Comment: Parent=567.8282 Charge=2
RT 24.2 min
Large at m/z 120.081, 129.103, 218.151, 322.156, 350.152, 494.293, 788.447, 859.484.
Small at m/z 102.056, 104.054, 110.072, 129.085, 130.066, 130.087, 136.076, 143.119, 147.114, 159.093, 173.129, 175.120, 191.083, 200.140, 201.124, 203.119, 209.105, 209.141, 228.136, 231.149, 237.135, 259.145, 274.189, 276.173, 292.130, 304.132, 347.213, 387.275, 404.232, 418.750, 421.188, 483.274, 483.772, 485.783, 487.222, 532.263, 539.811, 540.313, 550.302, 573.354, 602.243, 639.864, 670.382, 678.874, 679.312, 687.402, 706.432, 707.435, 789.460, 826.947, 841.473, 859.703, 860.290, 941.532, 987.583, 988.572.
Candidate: FKATNWLVR
Confidence: 0.99
Chemical formula: C54H83N15O12
Backbone bonds with an ion: 8 of 8
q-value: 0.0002
Protein match: Lipoprotein (C3Y92_02590, A0A4P6HIH3)
Residues: 123-131
Observed mass: 1133.642 Da
Order taken from the database: none
Annotation: y7 = 859.484, y6 = 788.447, y8 2+ = 494.293, imm F = 120.081, y1 = 175.120, b2 = 276.173, y5 = 687.402, b3 = 347.213, y4 = 573.354, y7-H2O = 841.473, y8-NH3 2+ = 485.783, y3 = 387.275, y8 = 987.583, imm W = 159.093, y2 = 274.189, b2-NH3 = 259.145

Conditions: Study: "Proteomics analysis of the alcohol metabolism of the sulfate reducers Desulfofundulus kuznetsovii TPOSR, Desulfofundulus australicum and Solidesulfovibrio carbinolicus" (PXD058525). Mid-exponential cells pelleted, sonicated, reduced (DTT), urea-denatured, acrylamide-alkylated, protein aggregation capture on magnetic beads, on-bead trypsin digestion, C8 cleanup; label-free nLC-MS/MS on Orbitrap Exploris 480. Recorded for this sample: material: cells; genotype: wild type; treatment: electron donor: ethanol; dose: 20 mM; medium: sulfate basal medium with cobalt and vitamin B12; time: mid-exponential phase. The proteins were cleaved with trypsin. Fragment spectra were generated by HCD and measured on Orbitrap Exploris 480.